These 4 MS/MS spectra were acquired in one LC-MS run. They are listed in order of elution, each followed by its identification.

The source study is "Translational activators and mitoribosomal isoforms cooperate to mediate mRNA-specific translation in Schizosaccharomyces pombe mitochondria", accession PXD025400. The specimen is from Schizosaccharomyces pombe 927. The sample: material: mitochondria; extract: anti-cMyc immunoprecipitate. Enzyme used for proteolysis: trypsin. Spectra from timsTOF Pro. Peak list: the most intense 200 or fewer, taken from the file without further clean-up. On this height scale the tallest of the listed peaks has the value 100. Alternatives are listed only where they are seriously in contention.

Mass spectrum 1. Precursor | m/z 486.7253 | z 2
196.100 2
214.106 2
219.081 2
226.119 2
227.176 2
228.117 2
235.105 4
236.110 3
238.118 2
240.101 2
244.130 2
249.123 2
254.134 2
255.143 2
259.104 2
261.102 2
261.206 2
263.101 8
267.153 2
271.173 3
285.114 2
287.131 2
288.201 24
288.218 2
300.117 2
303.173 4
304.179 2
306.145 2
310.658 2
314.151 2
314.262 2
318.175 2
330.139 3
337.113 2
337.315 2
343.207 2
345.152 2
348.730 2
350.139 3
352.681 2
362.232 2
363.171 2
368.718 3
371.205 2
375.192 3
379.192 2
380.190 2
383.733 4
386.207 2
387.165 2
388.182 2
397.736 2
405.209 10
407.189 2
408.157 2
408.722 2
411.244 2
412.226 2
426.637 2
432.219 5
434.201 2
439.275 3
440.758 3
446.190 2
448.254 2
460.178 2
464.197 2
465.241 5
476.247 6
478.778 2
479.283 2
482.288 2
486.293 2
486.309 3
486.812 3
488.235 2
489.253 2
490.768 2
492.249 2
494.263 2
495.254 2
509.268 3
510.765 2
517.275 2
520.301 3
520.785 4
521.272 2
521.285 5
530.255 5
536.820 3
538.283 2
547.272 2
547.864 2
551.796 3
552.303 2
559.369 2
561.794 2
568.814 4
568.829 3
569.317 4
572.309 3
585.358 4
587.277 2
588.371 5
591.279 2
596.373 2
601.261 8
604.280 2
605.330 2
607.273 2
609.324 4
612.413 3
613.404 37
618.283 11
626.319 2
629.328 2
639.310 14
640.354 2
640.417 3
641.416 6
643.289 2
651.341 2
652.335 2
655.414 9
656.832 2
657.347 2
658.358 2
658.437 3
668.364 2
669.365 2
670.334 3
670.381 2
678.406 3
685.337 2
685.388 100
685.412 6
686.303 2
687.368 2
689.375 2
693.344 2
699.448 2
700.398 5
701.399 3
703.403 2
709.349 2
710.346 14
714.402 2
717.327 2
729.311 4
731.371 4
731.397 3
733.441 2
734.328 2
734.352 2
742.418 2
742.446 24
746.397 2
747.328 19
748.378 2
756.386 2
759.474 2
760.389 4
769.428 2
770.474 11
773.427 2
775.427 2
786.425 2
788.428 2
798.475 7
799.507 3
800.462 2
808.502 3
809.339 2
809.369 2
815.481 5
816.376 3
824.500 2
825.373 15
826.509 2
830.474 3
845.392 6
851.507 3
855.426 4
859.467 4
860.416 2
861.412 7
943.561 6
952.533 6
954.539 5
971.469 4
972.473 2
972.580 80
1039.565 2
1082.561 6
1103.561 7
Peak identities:
m/z 235.105: a2
m/z 244.130: y2-17
m/z 263.101: b2
m/z 306.145: a3
m/z 318.175: y3
m/z 388.182: y4-17
m/z 405.209: y4
m/z 476.247: y5
m/z 639.310: y6
m/z 710.346: y7
m/z 825.373: y8
Sequences that fit:
* FDAYASGNK [90%]
Calculated monoisotopic mass: 971.4349 Da
Precursor mass error: +1.2 ppm
Bonds covered: 6 of 8

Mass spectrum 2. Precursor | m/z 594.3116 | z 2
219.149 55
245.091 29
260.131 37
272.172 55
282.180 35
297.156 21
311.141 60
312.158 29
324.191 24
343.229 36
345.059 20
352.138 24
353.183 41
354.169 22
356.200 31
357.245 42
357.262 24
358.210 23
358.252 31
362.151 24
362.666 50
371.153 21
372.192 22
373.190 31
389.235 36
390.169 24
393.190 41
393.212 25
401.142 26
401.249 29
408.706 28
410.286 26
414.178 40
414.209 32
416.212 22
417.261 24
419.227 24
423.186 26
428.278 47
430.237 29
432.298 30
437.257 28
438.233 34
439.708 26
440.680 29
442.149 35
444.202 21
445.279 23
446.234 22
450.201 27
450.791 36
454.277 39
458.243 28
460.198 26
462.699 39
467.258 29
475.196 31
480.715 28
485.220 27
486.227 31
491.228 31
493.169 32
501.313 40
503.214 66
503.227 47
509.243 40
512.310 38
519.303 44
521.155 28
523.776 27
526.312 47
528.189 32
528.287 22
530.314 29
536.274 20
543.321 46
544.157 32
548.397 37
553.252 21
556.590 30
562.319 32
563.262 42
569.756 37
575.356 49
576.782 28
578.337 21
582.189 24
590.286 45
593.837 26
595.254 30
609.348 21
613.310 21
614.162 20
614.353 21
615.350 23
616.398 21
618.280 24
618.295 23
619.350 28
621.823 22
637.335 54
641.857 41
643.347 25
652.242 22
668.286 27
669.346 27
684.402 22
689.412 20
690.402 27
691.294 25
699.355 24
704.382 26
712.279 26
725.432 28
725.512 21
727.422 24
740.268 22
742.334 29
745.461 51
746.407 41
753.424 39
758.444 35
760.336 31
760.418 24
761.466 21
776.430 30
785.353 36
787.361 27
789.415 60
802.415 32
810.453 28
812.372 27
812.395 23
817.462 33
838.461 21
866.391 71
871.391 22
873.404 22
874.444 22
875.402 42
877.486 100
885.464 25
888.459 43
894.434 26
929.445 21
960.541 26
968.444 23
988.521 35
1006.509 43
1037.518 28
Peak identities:
m/z 311.141: b2
m/z 357.245: y3
m/z 430.237: y8-18^2
m/z 575.356: y5
m/z 689.412: y6
m/z 742.334: b6-18
m/z 760.336: b6
m/z 776.430: y7
m/z 877.486: y8
Sequences that fit:
* YFTSNFAPLK [90%]
Calculated monoisotopic mass: 1186.6023 Da
Precursor mass error: +5.4 ppm
Bonds covered: 6 of 9

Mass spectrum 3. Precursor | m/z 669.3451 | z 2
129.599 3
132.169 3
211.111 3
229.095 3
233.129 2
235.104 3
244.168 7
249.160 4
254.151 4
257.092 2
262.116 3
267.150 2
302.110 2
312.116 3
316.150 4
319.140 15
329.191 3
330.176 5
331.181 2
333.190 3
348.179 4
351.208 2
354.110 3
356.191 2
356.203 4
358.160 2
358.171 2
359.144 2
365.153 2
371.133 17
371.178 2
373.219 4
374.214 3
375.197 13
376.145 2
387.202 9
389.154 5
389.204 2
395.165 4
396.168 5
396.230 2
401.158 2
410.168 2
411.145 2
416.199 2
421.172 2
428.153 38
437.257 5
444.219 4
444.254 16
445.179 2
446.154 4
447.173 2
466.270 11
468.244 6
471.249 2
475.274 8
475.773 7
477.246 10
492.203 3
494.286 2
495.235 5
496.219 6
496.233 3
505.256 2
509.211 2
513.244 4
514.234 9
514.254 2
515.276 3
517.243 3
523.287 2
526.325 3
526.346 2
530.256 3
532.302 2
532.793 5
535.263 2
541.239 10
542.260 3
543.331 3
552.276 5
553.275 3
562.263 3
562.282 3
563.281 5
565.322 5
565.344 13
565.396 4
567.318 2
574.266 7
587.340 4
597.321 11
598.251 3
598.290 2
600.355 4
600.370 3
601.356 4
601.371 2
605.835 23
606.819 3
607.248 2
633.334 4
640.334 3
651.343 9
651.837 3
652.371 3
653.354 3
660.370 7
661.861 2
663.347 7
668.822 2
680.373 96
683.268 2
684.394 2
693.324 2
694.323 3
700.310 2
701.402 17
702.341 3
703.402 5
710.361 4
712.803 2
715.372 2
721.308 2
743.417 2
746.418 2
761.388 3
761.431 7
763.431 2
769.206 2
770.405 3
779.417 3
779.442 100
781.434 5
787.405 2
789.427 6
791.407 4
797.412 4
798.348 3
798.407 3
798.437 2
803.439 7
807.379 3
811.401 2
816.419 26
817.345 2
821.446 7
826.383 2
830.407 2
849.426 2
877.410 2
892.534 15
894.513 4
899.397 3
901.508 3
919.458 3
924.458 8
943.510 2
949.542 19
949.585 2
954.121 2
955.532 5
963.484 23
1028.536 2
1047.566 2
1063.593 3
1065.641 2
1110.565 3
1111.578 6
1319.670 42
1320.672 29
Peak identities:
m/z 211.111: b2-17
m/z 356.191: y3-17
m/z 358.171: b3-17
m/z 373.219: y3
m/z 375.197: b3
m/z 444.254: y4
m/z 543.331: y5
m/z 600.355: y6
m/z 701.402: y7
m/z 721.308: b6-17
m/z 816.419: y8
m/z 877.410: b8-17
m/z 963.484: y9
m/z 1110.565: y10
Sequences that fit:
* LNFFDTGVAPTR [90%]
Calculated monoisotopic mass: 1336.6776 Da
Precursor mass error: -1.4 ppm
Bonds covered: 8 of 11

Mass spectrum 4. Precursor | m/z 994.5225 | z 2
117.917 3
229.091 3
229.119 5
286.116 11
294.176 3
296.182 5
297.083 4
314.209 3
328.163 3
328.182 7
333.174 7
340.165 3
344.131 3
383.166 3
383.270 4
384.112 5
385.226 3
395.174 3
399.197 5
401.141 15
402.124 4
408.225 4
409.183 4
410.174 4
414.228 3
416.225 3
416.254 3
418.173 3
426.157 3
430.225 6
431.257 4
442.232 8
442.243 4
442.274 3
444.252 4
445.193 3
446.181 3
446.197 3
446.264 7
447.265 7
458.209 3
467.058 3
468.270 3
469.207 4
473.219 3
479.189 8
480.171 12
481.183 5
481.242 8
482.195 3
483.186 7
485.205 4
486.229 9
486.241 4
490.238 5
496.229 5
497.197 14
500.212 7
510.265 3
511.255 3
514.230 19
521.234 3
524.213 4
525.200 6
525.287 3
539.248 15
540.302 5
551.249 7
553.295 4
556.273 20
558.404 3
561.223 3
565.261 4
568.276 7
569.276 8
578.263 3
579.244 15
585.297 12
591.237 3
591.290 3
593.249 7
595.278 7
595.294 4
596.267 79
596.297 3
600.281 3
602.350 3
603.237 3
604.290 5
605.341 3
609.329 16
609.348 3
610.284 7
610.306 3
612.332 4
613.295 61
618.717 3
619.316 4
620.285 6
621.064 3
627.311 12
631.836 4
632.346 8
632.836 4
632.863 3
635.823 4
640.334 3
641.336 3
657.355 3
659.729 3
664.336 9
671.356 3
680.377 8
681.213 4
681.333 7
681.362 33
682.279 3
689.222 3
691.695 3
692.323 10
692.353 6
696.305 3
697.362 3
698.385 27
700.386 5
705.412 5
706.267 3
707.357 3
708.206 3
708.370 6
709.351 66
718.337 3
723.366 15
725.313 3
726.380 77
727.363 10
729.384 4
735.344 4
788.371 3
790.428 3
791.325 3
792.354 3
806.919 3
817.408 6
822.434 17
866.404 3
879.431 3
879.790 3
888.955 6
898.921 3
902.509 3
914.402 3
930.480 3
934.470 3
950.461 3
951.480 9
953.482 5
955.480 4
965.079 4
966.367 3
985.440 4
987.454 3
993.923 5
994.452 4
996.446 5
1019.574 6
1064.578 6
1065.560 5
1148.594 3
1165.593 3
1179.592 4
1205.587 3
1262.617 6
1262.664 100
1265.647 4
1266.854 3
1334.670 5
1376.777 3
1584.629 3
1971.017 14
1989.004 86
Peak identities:
m/z 229.119: int(ID)
m/z 286.116: int(NNG)
m/z 328.182: b3
m/z 333.174: y3
m/z 399.197: int(NNGI)
m/z 401.141: int(DNNG)
m/z 442.232: b4
m/z 446.264: y4
m/z 539.248: b5-17
m/z 540.302: int(PTIEV)
m/z 556.273: b5
m/z 585.297: a6
m/z 595.278: b6-18
m/z 596.267: b6-17
m/z 609.329: y5
m/z 613.295: b6
m/z 631.836: y11^2
m/z 698.385: a7
m/z 708.370: b7-18
m/z 709.351: b7-17
m/z 723.366: y6
m/z 726.380: b7
m/z 822.434: y7
m/z 879.431: y16-18^2
m/z 934.470: y8-17
m/z 951.480: y8
m/z 1019.574: b10-18
m/z 1064.578: y9
m/z 1148.594: b11-18
m/z 1165.593: y10
m/z 1262.664: y11
Sequences that fit:
* VIDNNGIPTIEVNYLGEK [99%]
Calculated monoisotopic mass: 1987.0262 Da
Precursor mass error: +2.1 ppm
Bonds covered: 13 of 17